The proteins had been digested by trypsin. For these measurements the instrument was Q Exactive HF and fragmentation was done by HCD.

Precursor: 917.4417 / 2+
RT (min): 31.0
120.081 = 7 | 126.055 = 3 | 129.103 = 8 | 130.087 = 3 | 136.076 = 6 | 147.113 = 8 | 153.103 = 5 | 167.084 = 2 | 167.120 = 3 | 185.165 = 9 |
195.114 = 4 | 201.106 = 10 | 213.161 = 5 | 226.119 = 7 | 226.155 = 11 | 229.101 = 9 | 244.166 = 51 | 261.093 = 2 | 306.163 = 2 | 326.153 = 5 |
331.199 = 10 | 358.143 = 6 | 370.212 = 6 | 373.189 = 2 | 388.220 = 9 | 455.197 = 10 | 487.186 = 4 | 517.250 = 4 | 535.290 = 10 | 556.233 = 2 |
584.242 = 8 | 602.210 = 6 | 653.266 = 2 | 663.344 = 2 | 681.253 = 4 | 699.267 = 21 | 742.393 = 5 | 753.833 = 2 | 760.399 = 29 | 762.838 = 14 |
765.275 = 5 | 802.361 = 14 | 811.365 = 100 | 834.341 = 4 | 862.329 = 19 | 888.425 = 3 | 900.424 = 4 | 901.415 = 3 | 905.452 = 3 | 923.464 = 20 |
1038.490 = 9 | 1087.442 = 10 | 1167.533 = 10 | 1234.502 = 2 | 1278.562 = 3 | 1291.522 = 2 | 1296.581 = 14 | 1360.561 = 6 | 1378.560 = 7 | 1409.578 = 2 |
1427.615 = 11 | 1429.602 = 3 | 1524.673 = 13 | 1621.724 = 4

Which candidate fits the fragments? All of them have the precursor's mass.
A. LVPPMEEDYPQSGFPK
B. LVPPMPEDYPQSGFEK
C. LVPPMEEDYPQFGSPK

C. Matched b and y ions by option: 15 for A, 8 for B and 17 for C.

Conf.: very high
Fragment ions: 147.11 = y(1); 244.17 = y(2); 331.20 = y(3); 388.22 = y(4); 535.29 = y(5); 663.34 = y(6); 760.40 = y(7); 923.46 = y(8); 1038.49 = y(9); 1167.53 = y(10); 1296.58 = y(11); 1427.62 = y(12); 1524.67 = y(13); 762.84 = y(13)++; 1621.72 = y(14); 811.37 = y(14)++; 213.16 = b(2); 129.10 = y(1)-H2O; 130.09 = y(1)-NH3; 226.16 = y(2)-H2O; 370.21 = y(4)-H2O; 742.39 = y(7)-H2O; 905.45 = y(8)-H2O; 1278.56 = y(11)-H2O; 753.83 = y(13)-H2O++; 802.36 = y(14)-H2O++; 185.17 = a(2); 195.11 = internal PP; 201.11 = internal PM-CO; 226.12 = internal PQ; 229.10 = internal PM; 261.09 = internal ME; 326.15 = internal PPM; 358.14 = internal PME; 373.19 = internal PQF; 455.20 = internal PPME; 487.19 = internal PMEE; 584.24 = internal PPMEE; 602.21 = internal PMEED; 699.27 = internal PPMEED; 765.28 = internal PMEEDY; 120.08 = imm F; 136.08 = imm Y